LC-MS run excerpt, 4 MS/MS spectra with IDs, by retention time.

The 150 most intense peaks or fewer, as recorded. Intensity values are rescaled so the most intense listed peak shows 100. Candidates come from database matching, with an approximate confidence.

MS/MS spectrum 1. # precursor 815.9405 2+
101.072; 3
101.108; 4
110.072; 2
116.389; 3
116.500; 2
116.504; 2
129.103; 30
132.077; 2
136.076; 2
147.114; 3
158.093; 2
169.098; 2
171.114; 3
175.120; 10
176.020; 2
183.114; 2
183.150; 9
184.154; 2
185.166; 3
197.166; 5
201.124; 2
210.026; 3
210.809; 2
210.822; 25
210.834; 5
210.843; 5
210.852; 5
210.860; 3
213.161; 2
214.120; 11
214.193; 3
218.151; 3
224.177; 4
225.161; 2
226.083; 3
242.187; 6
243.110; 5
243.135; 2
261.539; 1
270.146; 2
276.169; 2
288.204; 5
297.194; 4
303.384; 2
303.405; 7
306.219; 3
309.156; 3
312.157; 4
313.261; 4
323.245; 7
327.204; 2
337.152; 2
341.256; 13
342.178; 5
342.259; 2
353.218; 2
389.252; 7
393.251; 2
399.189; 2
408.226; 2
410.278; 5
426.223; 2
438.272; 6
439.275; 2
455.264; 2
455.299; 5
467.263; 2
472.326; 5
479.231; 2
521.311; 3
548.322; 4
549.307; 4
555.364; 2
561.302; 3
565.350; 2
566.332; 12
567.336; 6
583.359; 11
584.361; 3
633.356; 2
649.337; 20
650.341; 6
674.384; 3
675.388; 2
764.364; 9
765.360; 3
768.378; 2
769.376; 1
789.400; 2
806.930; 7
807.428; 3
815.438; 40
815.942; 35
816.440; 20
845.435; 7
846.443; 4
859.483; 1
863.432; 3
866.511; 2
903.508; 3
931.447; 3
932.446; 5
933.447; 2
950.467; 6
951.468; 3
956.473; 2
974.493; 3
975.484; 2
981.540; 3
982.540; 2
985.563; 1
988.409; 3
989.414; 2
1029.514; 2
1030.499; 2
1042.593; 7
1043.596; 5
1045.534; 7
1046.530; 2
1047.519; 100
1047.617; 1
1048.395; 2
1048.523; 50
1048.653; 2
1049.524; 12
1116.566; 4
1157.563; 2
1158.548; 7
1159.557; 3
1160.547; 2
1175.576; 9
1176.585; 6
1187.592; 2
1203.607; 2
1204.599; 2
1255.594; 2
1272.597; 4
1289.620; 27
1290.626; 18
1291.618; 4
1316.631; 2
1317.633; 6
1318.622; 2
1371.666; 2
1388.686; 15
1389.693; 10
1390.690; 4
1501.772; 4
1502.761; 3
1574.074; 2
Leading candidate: KLVNQPSVDMELTR selected as M+1
Estimated probability: 99%
Other candidates: none close
Elemental formula: C69H120N20O23S
Protein: Isochorismatase domain-containing protein 1 (Dmel\CG3663, Q9W127)
Assigned peaks: imm. Q = 101.072, a1 = 101.108, y1-NH3 = 158.093, y1 = 175.120, int(LV-CO) = 185.166, int(LV) = 213.161, int(VN) = 214.120, a2 = 214.193, b2-H2O = 224.177, b2-NH3 = 225.161, b2 = 242.187, int(NQ) = 243.110, int(EL) = 243.135, y2 = 276.169, a3 = 313.261, b3-H2O = 323.245, int(LVN) = 327.204, b3 = 341.256, int(VNQ) = 342.178, b3 iso1 = 342.259, y3 = 389.252, int(PSVD) = 399.189, b4-NH3 = 438.272, b4-NH3 iso1 = 439.275, int(LVNQ) = 455.264, b4 = 455.299, a5 = 555.364, b5-H2O = 565.350, b5-NH3 = 566.332, b5-NH3 iso1 = 567.336, b5 = 583.359, b5 iso1 = 584.361, y5 = 649.337, y5 iso1 = 650.341, y6 = 764.364, y6 iso1 = 765.360, p-NH3(2+) = 806.930, p-NH3(2+) iso1 = 807.428, p(2+) = 815.438, p(2+) iso1 = 815.942, p(2+) iso2 = 816.440, y7 = 863.432, b8 = 866.511, y8-H2O = 932.446, y8-H2O iso1 = 933.447, y8 = 950.467, y8 iso1 = 951.468, b9 = 981.540, b9 iso1 = 982.540, y9-H2O = 1029.514, y9-NH3 = 1030.499, y9 = 1047.519, y9 iso1 = 1048.523, y9 iso2 = 1049.524, y10-H2O = 1157.563, y10-NH3 = 1158.548, y10-NH3 iso1 = 1159.557, y10 = 1175.576, y10 iso1 = 1176.585, y11-NH3 = 1272.597, y11 = 1289.620, y11 iso1 = 1290.626, y12-NH3 = 1371.666, y12 = 1388.686, y12 iso1 = 1389.693, y12 iso2 = 1390.690, y13 = 1501.772

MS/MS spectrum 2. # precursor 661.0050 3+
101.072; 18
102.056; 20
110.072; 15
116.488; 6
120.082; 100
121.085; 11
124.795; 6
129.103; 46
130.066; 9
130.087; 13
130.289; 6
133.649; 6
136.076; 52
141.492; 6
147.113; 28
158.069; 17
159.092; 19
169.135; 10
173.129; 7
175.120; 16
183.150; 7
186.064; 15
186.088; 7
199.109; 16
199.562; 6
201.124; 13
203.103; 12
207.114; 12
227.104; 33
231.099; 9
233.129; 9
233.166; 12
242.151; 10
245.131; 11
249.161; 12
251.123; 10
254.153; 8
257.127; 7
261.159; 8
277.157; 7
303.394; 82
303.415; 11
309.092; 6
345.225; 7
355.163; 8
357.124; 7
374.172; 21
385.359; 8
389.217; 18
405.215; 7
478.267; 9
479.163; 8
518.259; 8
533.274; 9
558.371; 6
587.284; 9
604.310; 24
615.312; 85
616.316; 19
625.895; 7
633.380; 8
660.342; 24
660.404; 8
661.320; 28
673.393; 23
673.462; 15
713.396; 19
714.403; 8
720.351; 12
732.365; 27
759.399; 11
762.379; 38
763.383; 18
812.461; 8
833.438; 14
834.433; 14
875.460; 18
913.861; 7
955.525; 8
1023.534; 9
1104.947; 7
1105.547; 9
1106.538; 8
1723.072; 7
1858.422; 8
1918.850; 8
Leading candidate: YLQQAQPEFIFPEGANK selected as M+1
Estimated probability: 99%
Other candidates: none close
Elemental formula: C92H134N22O27
Protein: SD19278p (Tim23, Q8MRW1)
Assigned peaks: imm. Q = 101.072, imm. E = 102.056, imm. F = 120.082, imm. F iso1 = 121.085, y1-H2O = 129.103, y1-NH3 = 130.087, imm. Y = 136.076, y1 = 147.113, a2 = 249.161, y5-NH3(2+) = 251.123, y2 = 261.159, b2 = 277.157, int(QPE) = 355.163, int(PEF) = 374.172, y4 = 389.217, b3 = 405.215, y5 = 518.259, b4 = 533.274, b5-NH3 = 587.284, b5 = 604.310, y6 = 615.312, y6 iso1 = 616.316, b6 = 732.365, y7 = 762.379, y7 iso1 = 763.383, y8 = 875.460, b9 = 1105.547

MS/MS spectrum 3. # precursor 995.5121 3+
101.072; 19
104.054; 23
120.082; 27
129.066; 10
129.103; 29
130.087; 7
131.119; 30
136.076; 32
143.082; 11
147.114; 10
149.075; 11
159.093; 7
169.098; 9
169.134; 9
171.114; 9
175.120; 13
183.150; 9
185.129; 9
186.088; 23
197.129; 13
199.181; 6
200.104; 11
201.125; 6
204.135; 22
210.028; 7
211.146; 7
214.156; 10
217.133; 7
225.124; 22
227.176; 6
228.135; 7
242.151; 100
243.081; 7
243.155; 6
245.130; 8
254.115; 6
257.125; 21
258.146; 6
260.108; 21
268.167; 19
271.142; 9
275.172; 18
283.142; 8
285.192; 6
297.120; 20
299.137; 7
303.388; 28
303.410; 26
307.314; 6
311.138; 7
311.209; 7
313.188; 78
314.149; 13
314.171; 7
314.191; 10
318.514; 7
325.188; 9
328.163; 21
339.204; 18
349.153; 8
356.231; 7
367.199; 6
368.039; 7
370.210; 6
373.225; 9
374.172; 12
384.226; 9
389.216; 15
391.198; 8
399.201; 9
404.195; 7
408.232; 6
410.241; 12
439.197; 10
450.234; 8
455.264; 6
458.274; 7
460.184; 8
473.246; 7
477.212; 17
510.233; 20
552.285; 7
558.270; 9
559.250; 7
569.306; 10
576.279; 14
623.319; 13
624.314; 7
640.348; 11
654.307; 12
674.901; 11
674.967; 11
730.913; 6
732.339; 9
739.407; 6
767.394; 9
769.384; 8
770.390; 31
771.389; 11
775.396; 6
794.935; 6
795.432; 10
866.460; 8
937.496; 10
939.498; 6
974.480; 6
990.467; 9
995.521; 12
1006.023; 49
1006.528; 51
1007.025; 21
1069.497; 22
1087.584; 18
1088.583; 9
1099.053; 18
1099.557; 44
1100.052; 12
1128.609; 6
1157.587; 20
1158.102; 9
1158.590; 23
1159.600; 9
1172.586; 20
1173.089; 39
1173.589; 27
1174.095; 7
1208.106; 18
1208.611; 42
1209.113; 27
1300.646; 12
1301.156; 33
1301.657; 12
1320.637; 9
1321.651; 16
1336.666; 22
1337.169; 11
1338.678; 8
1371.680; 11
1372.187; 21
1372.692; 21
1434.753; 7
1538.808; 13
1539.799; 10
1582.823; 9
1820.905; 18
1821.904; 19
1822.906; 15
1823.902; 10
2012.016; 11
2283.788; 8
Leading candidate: LQAAGQAFGEPFEVSILRPSDFSFNAGK selected as M+1
Estimated probability: 99%
Other candidates: none close
Elemental formula: C136H203N35O41
Protein: Dipeptidase B, isoform A (Dip-B, Q9VFQ9)
Assigned peaks: imm. Q = 101.072, imm. F = 120.082, y1-H2O = 129.103, y1-NH3 = 130.087, y1 = 147.114, int(AAG) = 200.104, y2 = 204.135, a2 = 214.156, b2-NH3 = 225.124, b2 = 242.151, b2 iso1 = 243.155, int(AGQ) = 257.125, y3-NH3 = 258.146, int(QAA) = 271.142, y3 = 275.172, a3 = 285.192, b3 = 313.188, b3 iso1 = 314.191, int(QAAG) = 328.163, int(SFN) = 349.153, a4 = 356.231, b4-NH3 = 367.199, int(EPF) = 374.172, b4 = 384.226, y4 = 389.216, int(GQAF) = 404.195, b6-NH3 = 552.285, b6 = 569.306, y6 = 623.319, b7 = 640.348, y7 = 770.390, y7 iso1 = 771.389, y18(2+) = 1006.023, y18(2+) iso1 = 1006.528, y18(2+) iso2 = 1007.025, y10 = 1069.497, y20(2+) = 1099.053, y20(2+) iso1 = 1099.557, y20(2+) iso2 = 1100.052, y21(2+) = 1172.586, y21(2+) iso1 = 1173.089, y21(2+) iso2 = 1173.589, y21(2+) iso3 = 1174.095, y22(2+) = 1208.106, y22(2+) iso1 = 1208.611, y22(2+) iso2 = 1209.113, y24(2+) = 1300.646, y24(2+) iso1 = 1301.156, y24(2+) iso2 = 1301.657, y12-NH3 = 1321.651, y12 = 1338.678, y26(2+) = 1371.680, y26(2+) iso1 = 1372.187, y26(2+) iso2 = 1372.692, y13-NH3 = 1434.753, y14 = 1538.808, y14 iso1 = 1539.799

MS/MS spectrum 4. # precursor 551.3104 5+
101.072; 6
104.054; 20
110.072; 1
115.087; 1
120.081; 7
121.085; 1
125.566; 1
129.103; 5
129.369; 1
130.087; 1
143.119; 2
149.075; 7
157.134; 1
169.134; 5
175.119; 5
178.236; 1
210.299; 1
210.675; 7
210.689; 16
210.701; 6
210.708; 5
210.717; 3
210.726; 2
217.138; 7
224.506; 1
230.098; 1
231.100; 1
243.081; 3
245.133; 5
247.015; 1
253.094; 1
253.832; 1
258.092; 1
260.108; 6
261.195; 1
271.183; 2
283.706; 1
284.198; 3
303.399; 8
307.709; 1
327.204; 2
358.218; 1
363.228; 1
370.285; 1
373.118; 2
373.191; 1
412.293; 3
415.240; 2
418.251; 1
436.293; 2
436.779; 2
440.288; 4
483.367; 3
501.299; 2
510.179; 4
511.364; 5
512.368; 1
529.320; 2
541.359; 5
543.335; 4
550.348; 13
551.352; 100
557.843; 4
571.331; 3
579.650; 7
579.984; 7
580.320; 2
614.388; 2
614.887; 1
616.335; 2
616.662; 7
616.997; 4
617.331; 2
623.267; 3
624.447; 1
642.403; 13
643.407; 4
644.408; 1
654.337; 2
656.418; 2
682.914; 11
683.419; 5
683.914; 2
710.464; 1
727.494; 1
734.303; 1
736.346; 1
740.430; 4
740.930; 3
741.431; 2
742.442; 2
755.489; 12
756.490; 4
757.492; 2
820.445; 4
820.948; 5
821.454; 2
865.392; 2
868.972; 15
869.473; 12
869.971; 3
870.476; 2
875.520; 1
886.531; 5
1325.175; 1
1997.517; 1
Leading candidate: VKGILMLMQPC(+57.02)DHIIEIAFPLRR selected as M+2
Estimated probability: 98%
Other candidates: none close
Elemental formula: C124H208N34O30S3
Protein: Glutamate dehydrogenase, mitochondrial (Gdh, P54385)
Assigned peaks: imm. Q = 101.072, imm. M = 104.054, imm. H = 110.072, imm. F = 120.081, imm. F iso1 = 121.085, y1 = 175.119, int(LM-CO) = 217.138, int(PC(+57.02)-CO) = 230.098, int(LM) = 245.133, int(DH) = 253.094, int(PC(+57.02)) = 258.092, int(MQ) = 260.108, y4(2+) = 271.183, int(GIL) = 284.198, int(ILM) = 358.218, int(PC(+57.02)D) = 373.118, int(LMQ) = 373.191, int(KGIL) = 412.293, int(GILM) = 415.240, y7(2+) = 436.779, a5 = 483.367, y8(2+) = 501.299, int(PC(+57.02)DH) = 510.179, b5 = 511.364, b5 iso1 = 512.368, y4 = 541.359, y9(2+) = 557.843, y14(3+) = 579.650, y14(3+) iso1 = 579.984, y14(3+) iso2 = 580.320, y10(2+) = 614.388, y10(2+) iso1 = 614.887, int(PC(+57.02)DHI) = 623.267, b6 = 642.403, b6 iso1 = 643.407, b6 iso2 = 644.408, y11(2+) = 682.914, y11(2+) iso1 = 683.419, a7 = 727.494, int(PC(+57.02)DHII) = 736.346, y12(2+) = 740.430, y12(2+) iso1 = 740.930, y12(2+) iso2 = 741.431, b7 = 755.489, b7 iso1 = 756.490, b7 iso2 = 757.492, y13(2+) = 820.445, y13(2+) iso1 = 820.948, y13(2+) iso2 = 821.454, y14(2+) = 868.972, y14(2+) iso1 = 869.473, y14(2+) iso2 = 869.971, y14(2+) iso3 = 870.476, b8 = 886.531

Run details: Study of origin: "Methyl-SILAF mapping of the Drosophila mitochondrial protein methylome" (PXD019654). Taxonomy: Drosophila melanogaster. The study maps mitochondrial protein methylation in Drosophila larvae using stable isotope labelling of amino acids in flies (methyl-SILAF) on holidic food. These runs appear to test whether folate species contribute methyl groups to proteins: larvae were fed heavy-labelled serine and total lysates were compared with a background run. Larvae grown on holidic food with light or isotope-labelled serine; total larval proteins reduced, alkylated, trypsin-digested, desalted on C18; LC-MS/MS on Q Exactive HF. The enzyme used for digestion was trypsin. Fragmentation used: HCD.